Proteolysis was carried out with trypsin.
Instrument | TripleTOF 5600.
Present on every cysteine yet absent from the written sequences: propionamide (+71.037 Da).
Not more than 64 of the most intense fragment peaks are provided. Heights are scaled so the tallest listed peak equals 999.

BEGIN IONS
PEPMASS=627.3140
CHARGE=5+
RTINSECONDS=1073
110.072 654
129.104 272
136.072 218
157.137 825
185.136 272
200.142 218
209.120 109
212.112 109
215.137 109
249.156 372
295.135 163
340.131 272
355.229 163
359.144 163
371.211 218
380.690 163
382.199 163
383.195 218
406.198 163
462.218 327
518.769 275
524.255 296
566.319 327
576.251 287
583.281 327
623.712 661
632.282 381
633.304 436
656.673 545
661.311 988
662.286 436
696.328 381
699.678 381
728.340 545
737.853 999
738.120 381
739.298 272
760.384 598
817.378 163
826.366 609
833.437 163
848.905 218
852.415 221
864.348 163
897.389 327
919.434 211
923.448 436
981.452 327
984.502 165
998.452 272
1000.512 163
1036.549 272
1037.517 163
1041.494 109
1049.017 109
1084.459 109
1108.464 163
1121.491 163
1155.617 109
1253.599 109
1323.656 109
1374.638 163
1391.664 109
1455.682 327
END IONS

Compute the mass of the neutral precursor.
3131.534 Da, calculated as (m/z − 1.00728) × 5.

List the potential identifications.
ALSDHHVYLEGTLLKPNM(ox)VTAGHSCSHK
Confidence: near certain
Other candidates: -

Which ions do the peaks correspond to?
110.072: immonium H | 129.104: y1-H2O | 157.137: a2 | 359.144: int. PNM(ox) | 371.211: y3 | 380.690: b7++ | 406.198: int. YLE | 462.218: b8++ | 518.769: b9++ | 524.255: b5 | 583.281: b10++ | 623.712: prec-H2O^5 | 632.282: y5 | 656.673: y18+++ | 661.311: b6 | 696.328: y13-CH4SO++ | 699.678: y19+++ | 728.340: y13++ | 760.384: b7 | 826.366: y7 | 848.905: y15++ | 897.389: y8 | 923.448: b8 | 984.502: y18++ | 998.452: y9 | 1049.017: y19++ | 1323.656: b12 | 1391.664: y13-CH4SO | 1455.682: y13